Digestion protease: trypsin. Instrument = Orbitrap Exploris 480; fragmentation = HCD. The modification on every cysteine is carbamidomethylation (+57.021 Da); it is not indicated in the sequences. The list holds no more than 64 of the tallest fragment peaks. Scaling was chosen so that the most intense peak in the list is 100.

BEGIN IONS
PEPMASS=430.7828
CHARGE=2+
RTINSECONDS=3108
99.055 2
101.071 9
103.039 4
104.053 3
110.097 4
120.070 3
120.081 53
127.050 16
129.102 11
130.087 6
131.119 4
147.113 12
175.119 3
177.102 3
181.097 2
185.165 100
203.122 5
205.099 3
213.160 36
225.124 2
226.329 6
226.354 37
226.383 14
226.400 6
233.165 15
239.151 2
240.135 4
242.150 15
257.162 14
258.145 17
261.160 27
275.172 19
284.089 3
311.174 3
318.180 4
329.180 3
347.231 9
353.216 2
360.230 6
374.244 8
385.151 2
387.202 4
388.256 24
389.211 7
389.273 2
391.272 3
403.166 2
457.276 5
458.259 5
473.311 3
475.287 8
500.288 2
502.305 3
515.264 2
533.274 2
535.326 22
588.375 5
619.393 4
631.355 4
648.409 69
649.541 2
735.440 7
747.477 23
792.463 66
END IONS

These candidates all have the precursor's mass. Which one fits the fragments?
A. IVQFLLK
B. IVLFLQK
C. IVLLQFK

B: IVLFLQK.

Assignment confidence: almost certain
Peak identities: 101.071: Imm-Q, 120.081: Imm-F, 129.102: y1-H2O, 130.087: y1-NH3, 147.113: y1, 185.165: a2, 213.160: b2, 233.165: internal LF-CO, 242.150: internal LQ, 257.162: y2-H2O, 258.145: y2-NH3, 261.160: internal LF, 275.172: y2, 360.230: internal VLF, 374.244: y6^2+, 388.256: y3, 473.311: b4, 502.305: internal LFLQ, 535.326: y4, 648.409: y5, 747.477: y6